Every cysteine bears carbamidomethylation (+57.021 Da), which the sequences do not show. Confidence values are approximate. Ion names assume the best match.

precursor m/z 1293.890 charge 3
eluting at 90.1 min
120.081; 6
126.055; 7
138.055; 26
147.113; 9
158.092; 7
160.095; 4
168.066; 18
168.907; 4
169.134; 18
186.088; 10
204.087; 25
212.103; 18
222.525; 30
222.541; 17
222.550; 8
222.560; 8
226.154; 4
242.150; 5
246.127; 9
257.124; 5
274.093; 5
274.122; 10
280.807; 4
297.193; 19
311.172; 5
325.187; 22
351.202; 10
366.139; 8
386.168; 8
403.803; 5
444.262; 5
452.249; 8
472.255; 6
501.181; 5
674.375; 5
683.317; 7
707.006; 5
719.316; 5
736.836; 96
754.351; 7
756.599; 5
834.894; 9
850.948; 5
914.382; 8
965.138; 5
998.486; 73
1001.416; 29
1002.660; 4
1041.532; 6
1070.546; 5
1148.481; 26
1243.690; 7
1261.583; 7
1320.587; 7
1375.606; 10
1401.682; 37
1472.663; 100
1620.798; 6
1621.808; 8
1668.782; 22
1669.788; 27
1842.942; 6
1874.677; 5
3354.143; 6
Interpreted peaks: 120.08 [Imm-F] | 147.11 [y1+] | 212.10 [int PGG] | 311.17 [int VPGG] | 325.19 [int PGGL] | 351.20 [y3+] | 452.25 [y4+] | 472.26 [int PGGLF] | 683.32 [y6+] | 736.84 [y14++] | 754.35 [y7+] | 834.89 [y16++] | 914.38 [y8+] | 1001.42 [y9+] | 1148.48 [y10+] | 1375.61 [y13+] | 1472.66 [y14+] | 1668.78 [y16+] | 1669.79 [y16+ iso1]
Likeliest peptide: AAESSNGCSNNMNACQQICLPVPGGLFSCACATGFK picked at isotope +1 (confidence 85%)
Modifications: only the fixed ones
Bonds covered: 11 of 35
Protein: Low-density lipoprotein receptor-related protein 2 (LRP2, P98164)
Stretches of unproven order: A1-L20, P21-V22, G24-L26, C31-A32, G34-F35

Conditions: Derived from Homo sapiens. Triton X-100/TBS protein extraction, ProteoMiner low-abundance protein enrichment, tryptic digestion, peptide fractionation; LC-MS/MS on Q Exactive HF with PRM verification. Experimental condition: material: kidney tissue; method: LC-MS/MS, Q Exactive HF. Method used for fragmentation: HCD.